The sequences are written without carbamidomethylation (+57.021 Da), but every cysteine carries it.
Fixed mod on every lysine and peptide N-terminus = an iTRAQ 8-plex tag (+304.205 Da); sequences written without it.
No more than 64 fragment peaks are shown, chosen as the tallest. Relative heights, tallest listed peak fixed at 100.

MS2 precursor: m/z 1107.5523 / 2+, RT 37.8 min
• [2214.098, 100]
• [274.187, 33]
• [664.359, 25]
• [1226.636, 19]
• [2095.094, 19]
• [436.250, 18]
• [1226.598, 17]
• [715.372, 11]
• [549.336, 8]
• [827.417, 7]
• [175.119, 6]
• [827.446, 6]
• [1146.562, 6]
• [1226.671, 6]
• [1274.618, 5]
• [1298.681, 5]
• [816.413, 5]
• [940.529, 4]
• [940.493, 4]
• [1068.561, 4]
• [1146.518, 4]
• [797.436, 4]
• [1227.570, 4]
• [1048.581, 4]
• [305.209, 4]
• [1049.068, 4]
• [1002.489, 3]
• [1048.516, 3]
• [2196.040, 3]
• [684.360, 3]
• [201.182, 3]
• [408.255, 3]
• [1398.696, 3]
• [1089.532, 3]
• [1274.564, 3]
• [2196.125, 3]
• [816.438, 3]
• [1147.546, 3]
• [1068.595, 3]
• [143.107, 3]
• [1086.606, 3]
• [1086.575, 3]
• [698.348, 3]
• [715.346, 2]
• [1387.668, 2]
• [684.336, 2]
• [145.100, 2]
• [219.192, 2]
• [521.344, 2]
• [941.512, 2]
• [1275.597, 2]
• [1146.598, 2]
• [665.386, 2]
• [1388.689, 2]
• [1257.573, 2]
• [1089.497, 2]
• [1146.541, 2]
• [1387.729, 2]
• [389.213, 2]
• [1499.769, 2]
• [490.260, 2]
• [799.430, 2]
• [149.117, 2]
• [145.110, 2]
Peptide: MLDYLQGSGETPQTDVR (almost certain)
Modified residues: only the fixed ones
Molecular formula: C87[13C]7H152N25[15N]O33S
Calculated monoisotopic mass: 2213.0941 Da
Error: -1.8 ppm
Backbone bonds with an ion: 14 of 16
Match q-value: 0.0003
Fragment assignments: y1 175.119; y2 274.187; y3 389.213; a1 408.255; b1 436.250; y4 490.260; a2 521.344; b2 549.336; b3 664.359; y6-NH3 698.348; y6 715.372; a4 799.430; y7 816.413; b4 827.417; b5 940.529; y9 1002.489; b6 1068.561; y10 1089.532; y11 1146.541; y12-NH3 1257.573; y12 1274.618; y13 1387.668; b10 1398.696; precursor 2214.098

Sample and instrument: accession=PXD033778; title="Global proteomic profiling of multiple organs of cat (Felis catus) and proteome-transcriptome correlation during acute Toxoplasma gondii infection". The sample originates from Felis catus. Sample details: time: 7 days post-infection. Enzymatic digestion was performed using trypsin. Note that the instrument was TripleTOF 5600.